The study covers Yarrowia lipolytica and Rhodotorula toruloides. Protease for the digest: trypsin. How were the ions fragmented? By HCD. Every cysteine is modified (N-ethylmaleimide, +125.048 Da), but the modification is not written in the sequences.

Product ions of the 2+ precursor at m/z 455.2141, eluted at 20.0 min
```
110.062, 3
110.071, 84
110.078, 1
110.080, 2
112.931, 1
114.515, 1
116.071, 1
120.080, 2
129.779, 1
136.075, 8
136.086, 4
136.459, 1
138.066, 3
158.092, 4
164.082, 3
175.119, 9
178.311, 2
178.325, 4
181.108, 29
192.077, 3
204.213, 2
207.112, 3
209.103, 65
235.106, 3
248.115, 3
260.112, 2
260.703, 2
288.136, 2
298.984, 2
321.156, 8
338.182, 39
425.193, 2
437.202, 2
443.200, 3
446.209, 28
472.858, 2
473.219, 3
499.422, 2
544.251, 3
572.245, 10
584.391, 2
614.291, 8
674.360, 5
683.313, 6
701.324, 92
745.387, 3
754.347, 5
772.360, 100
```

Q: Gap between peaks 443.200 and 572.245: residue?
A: The separation is 129.045, consistent with glutamate (E) at residue mass 129.043.

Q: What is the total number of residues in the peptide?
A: 7 amino acid residues.

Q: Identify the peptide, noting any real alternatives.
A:
* HASFEYR	99%

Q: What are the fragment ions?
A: 110.071 -> imm H, 120.080 -> imm F, 136.075 -> imm Y, 158.092 -> y1-NH3, 175.119 -> y1, 181.108 -> a2, 207.112 -> internal-SF-CO, 209.103 -> b2, 235.106 -> internal-SF, 321.156 -> y2-NH3, 338.182 -> y2, 425.193 -> b4-H2O, 443.200 -> b4, 446.209 -> precursor-H2O²⁺, 544.251 -> a5, 572.245 -> b5, 614.291 -> y4, 683.313 -> y5-H2O, 701.324 -> y5, 754.347 -> y6-H2O, 772.360 -> y6

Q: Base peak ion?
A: m/z 772.360 corresponds to y6, i.e. the last 6 residues (ASFEYR), charge 1+.

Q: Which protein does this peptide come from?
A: RHTO0S11e06304g1_1 (RHTO0S_11e06304g, A0A061B7N3, Rhodotorula toruloides), residues 2186 to 2192 (shared; other genes: 3).